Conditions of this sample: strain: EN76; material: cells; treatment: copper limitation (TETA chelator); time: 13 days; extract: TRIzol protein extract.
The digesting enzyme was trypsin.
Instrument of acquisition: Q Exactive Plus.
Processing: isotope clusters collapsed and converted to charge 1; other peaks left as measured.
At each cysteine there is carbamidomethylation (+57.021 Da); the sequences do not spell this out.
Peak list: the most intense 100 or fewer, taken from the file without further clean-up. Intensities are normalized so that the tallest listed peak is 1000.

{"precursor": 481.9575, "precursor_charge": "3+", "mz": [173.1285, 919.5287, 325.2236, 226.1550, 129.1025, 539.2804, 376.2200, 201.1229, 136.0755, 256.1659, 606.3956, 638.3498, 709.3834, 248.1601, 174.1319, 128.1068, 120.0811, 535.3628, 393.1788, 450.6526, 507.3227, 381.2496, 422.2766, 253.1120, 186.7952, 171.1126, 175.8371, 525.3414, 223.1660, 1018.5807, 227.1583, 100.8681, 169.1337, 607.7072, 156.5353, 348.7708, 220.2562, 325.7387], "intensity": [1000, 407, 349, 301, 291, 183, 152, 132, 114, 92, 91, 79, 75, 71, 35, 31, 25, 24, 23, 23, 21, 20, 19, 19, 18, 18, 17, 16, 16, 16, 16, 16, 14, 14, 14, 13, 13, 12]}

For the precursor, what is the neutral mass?
It comes to 1442.851 Da, via (m/z − 1.00728) × 3.

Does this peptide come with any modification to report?
Nope.

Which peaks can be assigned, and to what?
248.1601 [y2 +TK], 376.2200 [y4 +GA], 539.2804 [y5 +Y], 638.3498 [y6 +V], 709.3834 [y7 +A], 919.5287 [y9 +PL], 1018.5807 [y10 +V], 201.1229 [b2 +SI], 525.3414 [b5 +PKV], 129.1025 [y1-H2O], 507.3227 [b5-H2O], 173.1285 [a2], 171.1126 [AV internal], 226.1550 [PK internal], 325.2236 [PKV internal], 381.2496 [VPLA internal], 393.1788 [YGAT internal], 422.2766 [PKVP internal], 535.3628 [PKVPL internal], 606.3956 [PKVPLA internal], 136.0755 [imm. Y], 174.1319 [a2 iso1], 227.1583 [PK internal iso1]

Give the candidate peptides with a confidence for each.
SIPKVPLAVYGATK - 99%

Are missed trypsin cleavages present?
n = 1; after K4.

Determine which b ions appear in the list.
b2 and b5.